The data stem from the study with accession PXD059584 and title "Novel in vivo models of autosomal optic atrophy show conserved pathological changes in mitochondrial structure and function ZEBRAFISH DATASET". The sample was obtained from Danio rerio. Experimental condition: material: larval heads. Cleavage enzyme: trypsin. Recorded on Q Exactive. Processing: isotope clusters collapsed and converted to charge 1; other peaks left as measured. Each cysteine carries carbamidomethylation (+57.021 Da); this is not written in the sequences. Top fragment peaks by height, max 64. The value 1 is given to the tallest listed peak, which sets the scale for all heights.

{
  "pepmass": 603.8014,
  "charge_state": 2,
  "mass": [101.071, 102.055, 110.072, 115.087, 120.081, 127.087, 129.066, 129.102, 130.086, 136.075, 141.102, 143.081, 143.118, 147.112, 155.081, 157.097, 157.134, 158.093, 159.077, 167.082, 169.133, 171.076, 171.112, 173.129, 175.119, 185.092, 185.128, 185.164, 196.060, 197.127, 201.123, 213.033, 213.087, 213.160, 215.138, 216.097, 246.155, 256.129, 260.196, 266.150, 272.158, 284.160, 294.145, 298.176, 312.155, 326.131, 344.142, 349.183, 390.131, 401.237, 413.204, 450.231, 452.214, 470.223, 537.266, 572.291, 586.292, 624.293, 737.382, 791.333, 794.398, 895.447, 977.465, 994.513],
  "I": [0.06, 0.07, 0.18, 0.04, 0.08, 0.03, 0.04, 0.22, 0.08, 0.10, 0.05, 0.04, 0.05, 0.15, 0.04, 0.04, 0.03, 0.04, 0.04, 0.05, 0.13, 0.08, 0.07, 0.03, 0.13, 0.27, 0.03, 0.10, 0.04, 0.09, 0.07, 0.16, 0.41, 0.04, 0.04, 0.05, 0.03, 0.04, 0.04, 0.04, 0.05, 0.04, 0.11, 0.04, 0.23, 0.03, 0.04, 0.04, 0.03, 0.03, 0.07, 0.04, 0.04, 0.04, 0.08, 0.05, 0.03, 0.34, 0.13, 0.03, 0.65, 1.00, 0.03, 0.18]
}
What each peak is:
143.118 → int GL-CO
158.093 → y1-NH3
159.077 → int TG
169.133 → int PV-CO
171.112 → int GL
173.129 → int VT-CO
175.119 → y1
185.092 → a2
197.127 → int PV
201.123 → int VT
213.087 → b2
272.158 → int TGL
284.160 → a3
294.145 → b3-H2O
298.176 → int PVT
312.155 → b3
349.183 → y3
413.204 → b4
450.231 → y4
452.214 → b5-H2O
470.223 → b5
537.266 → y5
624.293 → y6
737.382 → y7
794.398 → y8
895.447 → y9
994.513 → y10
Top hit: DPVTGLSSTSSR [99%]
Modifications: none
Chemical formula: C48H83N15O21
Calculated monoisotopic mass: 1205.5888 Da
Mass error: -0.5 ppm
Backbone bonds with an ion: 9 of 11
Source protein: CD166 antigen homolog A (alcama, Q90460)
Protein positions: 190-201
Neutral mass: 1205.588 Da
Order not fixed by the main ion series: D1-P2